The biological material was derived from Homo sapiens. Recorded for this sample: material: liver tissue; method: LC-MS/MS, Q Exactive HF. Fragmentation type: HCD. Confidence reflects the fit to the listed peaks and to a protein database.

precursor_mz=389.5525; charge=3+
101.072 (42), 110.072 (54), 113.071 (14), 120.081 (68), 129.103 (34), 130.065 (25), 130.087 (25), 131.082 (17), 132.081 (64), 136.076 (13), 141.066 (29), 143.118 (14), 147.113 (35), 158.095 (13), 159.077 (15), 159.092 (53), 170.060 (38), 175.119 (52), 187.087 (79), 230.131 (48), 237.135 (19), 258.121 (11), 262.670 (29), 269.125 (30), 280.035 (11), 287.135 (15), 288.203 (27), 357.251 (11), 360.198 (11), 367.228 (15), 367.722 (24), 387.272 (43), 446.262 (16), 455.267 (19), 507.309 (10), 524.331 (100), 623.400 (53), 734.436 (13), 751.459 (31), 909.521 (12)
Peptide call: AWGTQVHVIR - very strong, 99%
PTMs: none
Molecular formula: C53H83N17O13
Taxon: Homo sapiens
Precursor neutral mass: 1165.636 Da
Order not shown by the fragments: A1-W2, G3-T4
Peak labels:
101.072 42 imm. Q
110.072 54 imm. H
113.071 14 unknown
120.081 68 unknown
129.103 34 unknown
130.065 25 unknown
130.087 25 unknown
131.082 17 internal GT-28
132.081 64 unknown
136.076 13 unknown
141.066 29 internal GT-18
143.118 14 unknown
147.113 35 unknown
158.095 13 y1-17
159.077 15 internal GT
159.092 53 imm. W
170.060 38 unknown
175.119 52 y1
187.087 79 unknown
230.131 48 a2
237.135 19 internal VH
258.121 11 b2
262.670 29 y4^2
269.125 30 internal GTQ-18
280.035 11 unknown
287.135 15 internal GTQ
288.203 27 y2
357.251 11 unknown
360.198 11 unknown
367.228 15 unknown
367.722 24 y6-17^2
387.272 43 y3
446.262 16 y8-18^2
455.267 19 y8^2
507.309 10 y4-17
524.331 100 y4
623.400 53 y5
734.436 13 y6-17
751.459 31 y6
909.521 12 y8